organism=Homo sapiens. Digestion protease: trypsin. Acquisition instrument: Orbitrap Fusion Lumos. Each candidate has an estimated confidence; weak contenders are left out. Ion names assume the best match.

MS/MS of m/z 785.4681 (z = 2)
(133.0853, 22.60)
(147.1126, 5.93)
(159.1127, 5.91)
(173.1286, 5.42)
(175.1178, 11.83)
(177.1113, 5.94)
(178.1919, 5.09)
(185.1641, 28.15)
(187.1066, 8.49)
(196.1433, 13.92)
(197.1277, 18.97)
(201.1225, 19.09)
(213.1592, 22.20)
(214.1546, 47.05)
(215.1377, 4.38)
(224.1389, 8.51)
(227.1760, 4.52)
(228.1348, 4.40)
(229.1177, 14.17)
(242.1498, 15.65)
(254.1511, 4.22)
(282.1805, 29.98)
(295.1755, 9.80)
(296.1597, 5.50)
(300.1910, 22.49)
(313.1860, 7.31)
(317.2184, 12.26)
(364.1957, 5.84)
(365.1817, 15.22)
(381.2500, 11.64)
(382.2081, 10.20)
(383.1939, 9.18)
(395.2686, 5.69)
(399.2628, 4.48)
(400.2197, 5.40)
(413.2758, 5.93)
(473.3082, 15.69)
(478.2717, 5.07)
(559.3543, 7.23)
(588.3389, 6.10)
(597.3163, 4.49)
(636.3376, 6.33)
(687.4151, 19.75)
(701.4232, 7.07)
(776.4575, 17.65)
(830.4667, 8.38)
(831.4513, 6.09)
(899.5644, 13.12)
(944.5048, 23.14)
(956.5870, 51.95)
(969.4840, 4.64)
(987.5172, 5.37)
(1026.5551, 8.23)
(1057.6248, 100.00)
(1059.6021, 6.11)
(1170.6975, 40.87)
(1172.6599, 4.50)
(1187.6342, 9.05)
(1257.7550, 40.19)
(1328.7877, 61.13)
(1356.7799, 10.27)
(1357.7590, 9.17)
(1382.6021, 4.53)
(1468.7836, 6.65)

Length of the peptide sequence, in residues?
Its length is 15 residues.

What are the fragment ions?
175.1178 -> y1 +R | 559.3543 -> y5 | 687.4151 -> y6 +Q | 899.5644 -> y8 +LV | 956.5870 -> y9 +G | 1057.6248 -> y10 +T | 1257.7550 -> y12 +SL | 1328.7877 -> y13 +A | 242.1498 -> b2 +QI | 313.1860 -> b3 +A | 400.2197 -> b4 +S | 224.1389 -> b2-H2O | 295.1755 -> b3-H2O | 296.1597 -> b3-NH3 | 382.2081 -> b4-H2O | 383.1939 -> b4-NH3 | 597.3163 -> b6-NH3 | 214.1546 -> a2 | 776.4575 -> parent-H2O++ | 173.1286 -> SL-CO internal | 185.1641 -> LV-CO internal | 197.1277 -> LT-H2O internal | 201.1225 -> SL internal | 213.1592 -> LV internal | 215.1377 -> LT internal | 227.1760 -> LL internal | 228.1348 -> VQ internal

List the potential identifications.
QIASLTGLVQSALLR 99%

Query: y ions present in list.
y1, y5, y6, y8, y9, y10, y12 and y13.

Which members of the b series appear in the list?
b2, b3 and b4.

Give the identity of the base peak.
m/z 1057.6248 is assigned as y10, that is, the last 10 residues (TGLVQSALLR), charge 1+.

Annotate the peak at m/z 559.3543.
Ion: y5. m/z: 559.3543. Corresponds to the last 5 residues (SALLR), charge 1+.